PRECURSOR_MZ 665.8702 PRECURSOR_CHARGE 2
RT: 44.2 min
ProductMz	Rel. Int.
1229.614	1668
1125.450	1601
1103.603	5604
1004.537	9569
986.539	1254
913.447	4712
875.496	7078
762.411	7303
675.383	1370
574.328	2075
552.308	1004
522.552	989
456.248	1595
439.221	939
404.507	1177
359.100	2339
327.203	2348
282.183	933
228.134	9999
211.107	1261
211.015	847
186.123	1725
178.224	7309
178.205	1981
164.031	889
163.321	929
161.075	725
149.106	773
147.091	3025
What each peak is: b2-NH3 at 211.107 | b2 at 228.134 | b3 at 327.203 | b4-NH3 at 439.221 | b4 at 456.248 | y9++ at 552.308 | y4 at 574.328 | y5 at 675.383 | y6 at 762.411 | y7 at 875.496 | y8-H2O at 986.539 | y8 at 1004.537 | y9 at 1103.603
Top candidate: INVELSTK(+114.04)GQK (prob. 60%); INVELSTKGQK(+114.04) (prob. 40%)
The doubt is over which residue is modified.
Species: Homo sapiens

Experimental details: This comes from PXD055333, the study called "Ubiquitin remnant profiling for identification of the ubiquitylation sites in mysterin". Biological source: Homo sapiens. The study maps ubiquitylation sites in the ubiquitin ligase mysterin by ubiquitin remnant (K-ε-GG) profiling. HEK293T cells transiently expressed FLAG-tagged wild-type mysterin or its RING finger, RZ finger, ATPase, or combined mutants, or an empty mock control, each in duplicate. The sample: strain: HEK293T; material: cells; genotype: mysterin wild type overexpression; extract: K-ε-GG ubiquitin remnant peptide enrichment. The proteins underwent trypsin digestion. The spectra come from Orbitrap Fusion Lumos, and fragmentation was by HCD.